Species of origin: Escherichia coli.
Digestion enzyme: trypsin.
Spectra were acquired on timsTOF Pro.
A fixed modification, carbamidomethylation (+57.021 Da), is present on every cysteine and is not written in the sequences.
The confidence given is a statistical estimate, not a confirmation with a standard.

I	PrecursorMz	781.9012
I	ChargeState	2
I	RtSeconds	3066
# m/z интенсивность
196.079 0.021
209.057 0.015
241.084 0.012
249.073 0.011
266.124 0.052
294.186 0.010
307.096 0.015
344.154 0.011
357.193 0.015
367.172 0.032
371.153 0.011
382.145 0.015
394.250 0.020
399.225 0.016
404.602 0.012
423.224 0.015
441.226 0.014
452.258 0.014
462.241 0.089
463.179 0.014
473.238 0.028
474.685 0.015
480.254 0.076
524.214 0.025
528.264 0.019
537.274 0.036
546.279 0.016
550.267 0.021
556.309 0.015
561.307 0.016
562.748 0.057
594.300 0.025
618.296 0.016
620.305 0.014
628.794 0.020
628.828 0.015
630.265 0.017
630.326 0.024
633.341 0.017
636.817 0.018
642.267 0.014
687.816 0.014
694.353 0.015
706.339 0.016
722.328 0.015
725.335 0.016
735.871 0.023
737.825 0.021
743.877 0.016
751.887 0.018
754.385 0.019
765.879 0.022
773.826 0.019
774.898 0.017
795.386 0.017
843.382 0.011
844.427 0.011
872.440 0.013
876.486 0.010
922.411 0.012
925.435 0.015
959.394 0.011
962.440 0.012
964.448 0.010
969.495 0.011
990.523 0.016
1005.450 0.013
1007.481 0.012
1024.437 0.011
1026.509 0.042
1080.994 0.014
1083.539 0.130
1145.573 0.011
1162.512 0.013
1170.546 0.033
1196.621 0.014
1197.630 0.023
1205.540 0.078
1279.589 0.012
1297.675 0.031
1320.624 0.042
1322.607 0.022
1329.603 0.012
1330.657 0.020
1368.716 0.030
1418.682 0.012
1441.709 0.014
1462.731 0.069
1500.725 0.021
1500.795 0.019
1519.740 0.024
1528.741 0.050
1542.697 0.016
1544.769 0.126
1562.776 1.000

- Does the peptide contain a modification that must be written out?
  None.

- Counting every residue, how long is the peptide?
  The peptide is 15 residues long.

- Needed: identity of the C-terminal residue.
  K = lysine.

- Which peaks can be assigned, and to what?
  294.186: y2 +FK; 556.309: y4 +YV; 872.440: y7 +NTT; 969.495: y8 +P; 1026.509: y9 +G; 1083.539: y10 +G; 1196.621: y11 +L; 1297.675: y12 +T; 1368.716: y13 +A; 266.124: b3 +GHA; 367.172: b4 +T; 480.254: b5 +L; 537.274: b6 +G; 594.300: b7 +G; 1007.481: b11; 1170.546: b12 +Y; 462.241: b5-H2O; 452.258: a5; 1562.776: precursor

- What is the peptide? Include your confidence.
  1. GHATLGGPNTTYVFK	secure

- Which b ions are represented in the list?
  b3, b4, b5, b6, b7, b11 and b12.

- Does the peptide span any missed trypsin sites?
  None were missed.